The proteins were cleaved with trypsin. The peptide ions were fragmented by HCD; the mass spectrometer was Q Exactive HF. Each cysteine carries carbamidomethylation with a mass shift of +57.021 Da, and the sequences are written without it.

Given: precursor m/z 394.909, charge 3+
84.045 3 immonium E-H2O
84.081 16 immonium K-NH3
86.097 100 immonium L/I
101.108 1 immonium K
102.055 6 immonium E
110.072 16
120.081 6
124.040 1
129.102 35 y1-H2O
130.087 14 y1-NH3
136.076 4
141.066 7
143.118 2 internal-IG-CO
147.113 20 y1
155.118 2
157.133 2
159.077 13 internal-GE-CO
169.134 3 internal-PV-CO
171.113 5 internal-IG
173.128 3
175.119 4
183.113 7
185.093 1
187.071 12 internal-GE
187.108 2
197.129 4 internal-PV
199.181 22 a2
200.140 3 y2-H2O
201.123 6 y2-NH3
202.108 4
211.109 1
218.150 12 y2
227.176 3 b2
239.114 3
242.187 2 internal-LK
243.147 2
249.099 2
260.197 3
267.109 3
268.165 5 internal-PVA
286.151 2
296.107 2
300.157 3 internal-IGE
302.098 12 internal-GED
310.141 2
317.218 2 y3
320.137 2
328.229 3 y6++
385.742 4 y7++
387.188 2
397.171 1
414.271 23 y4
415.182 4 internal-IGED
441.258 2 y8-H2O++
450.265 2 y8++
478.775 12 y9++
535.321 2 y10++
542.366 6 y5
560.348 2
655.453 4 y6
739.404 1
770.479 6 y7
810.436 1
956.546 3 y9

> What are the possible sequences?
* IIGEDLKPVAK: confident

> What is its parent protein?
Putative rRNA methyltransferase (CELE_H06I04.3, Q9N5N9, Caenorhabditis elegans), residues 615 to 625.